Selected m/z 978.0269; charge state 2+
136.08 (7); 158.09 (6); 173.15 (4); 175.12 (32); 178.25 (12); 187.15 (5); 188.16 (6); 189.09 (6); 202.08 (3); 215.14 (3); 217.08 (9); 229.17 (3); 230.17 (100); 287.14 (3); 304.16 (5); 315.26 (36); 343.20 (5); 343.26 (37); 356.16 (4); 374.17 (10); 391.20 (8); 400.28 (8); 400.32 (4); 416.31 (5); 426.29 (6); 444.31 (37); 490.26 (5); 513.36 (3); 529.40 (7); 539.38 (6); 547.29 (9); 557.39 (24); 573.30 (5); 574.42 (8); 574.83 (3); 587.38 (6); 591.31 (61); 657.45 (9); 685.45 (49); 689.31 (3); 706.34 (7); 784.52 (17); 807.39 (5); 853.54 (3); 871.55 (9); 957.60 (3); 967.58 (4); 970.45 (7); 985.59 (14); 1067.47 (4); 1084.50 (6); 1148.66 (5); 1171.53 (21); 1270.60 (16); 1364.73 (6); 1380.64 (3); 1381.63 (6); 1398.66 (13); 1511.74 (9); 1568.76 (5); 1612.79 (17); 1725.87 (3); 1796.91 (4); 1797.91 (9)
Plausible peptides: {"[TMT6plex]-ITLQVSNYTDTVSER": "very strong, 99%"}
PTMs: a TMT 6/10/11-plex tag on the N-terminus; Chemical formula: C81[13C]4H140N21[15N]O30; Monoisotopic mass: 1954.0210 Da; Error: +9.3 ppm; Intensity explained: 88%; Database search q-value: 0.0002; Protein match: Radical SAM domain protein (Dhaf_4178, B8FTU4); Measured neutral mass: 1954.039 Da; Order not shown by the fragments: none
Identified fragments:
- 175.12: y1
- 304.16: y2
- 391.20: y3
- 490.26: y4
- 591.31: y5
- 706.34: y6
- 807.39: y7
- 970.45: y8
- 1084.50: y9
- 1171.53: y10
- 1270.60: y11
- 1398.66: y12
- 1511.74: y13
- 1612.79: y14
- 343.26: b1
- 444.31: b2
- 557.39: b3
- 685.45: b4
- 784.52: b5
- 871.55: b6
- 985.59: b7
- 1148.66: b8
- 1364.73: b10
- 158.09: y1-NH3
- 287.14: y2-NH3
- 374.17: y3-NH3
- 573.30: y5-H2O
- 689.31: y6-NH3
- 1067.47: y9-NH3
- 1380.64: y12-H2O
- 1381.63: y12-NH3
- 426.29: b2-H2O
- 539.38: b3-H2O
- 853.54: b6-H2O
- 967.58: b7-H2O
- 315.26: a1
- 416.31: a2
- 529.40: a3
- 657.45: a4
- 957.60: a7
- 187.15: TL-CO internal
- 189.09: TD-CO internal
- 202.08: SN internal
- 215.14: TL internal
- 217.08: TD internal
- 343.20: TLQ internal
- 136.08: Y immonium
- 230.17: cleaved tag

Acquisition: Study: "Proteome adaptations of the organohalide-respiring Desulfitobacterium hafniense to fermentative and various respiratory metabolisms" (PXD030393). The sample was sourced from Desulfitobacterium hafniense DCB-2. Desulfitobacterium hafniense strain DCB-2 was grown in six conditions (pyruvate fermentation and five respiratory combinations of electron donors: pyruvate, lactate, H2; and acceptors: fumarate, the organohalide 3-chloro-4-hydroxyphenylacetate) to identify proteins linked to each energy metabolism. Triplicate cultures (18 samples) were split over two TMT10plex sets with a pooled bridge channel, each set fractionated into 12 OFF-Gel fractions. Experimental condition: strain: DCB-2; material: cells; extract: OFF-Gel peptide fraction; fraction: 02. Proteolysis: trypsin. Which instrument and fragmentation? Orbitrap Fusion Lumos and HCD.